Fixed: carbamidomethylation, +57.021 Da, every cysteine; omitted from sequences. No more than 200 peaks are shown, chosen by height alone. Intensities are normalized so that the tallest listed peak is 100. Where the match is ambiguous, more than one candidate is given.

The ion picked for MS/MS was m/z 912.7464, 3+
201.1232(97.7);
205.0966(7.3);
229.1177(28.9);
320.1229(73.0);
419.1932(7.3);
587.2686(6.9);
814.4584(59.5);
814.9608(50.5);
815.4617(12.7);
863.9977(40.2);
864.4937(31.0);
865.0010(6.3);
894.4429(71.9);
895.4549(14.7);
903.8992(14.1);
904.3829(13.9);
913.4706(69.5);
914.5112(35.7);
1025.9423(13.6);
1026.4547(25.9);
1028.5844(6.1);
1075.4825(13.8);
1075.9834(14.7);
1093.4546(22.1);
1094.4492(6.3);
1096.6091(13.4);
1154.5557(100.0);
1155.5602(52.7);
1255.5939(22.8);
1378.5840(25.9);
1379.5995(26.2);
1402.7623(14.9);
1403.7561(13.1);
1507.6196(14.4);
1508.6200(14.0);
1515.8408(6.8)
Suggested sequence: DLGSDVVMIFDECTPYPAEHDVAR, probability 90%
Modifications: only the fixed ones
Formula: C118H178N30O41S2
Calculated monoisotopic mass: 2735.2207 Da
Intensity explained: 42%
Bonds covered: 7 of 23
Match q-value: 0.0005
Protein match: Queuine tRNA-ribosyltransferase (tgt, Q88PL7)
Species: Pseudomonas putida
Stretches of unproven order: D1-L2, G3-V6, M8-I9, F10-C13, P15-Y16, P17-R24
Matched peaks: 201.12 a2 | 229.12 b2 | 587.27 b6 | 894.44 y8 | 903.90 y15++ | 1025.94 y17++ | 1075.48 y18++ | 1075.98 y18++ isotope | 1154.56 y10 | 1155.56 y10 isotope | 1255.59 y11
Probably co-isolated: GLTERFPIISIEDGLDESDWAGWK, 3+, precursor 912.12. Ions: 914.51 b8 | 1093.45 y9 | 1378.58 y12 | 1507.62 y13

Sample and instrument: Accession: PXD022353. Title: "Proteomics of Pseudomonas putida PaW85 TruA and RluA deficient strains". Sample: Pseudomonas putida KT2440. The sample: strain: PaW85 (KT2440 isogenic); material: whole cells; genotype: wild type; medium: M9 glucose + casamino acids; time: mid-log phase. Enzyme: trypsin. The instrument was LTQ Orbitrap XL.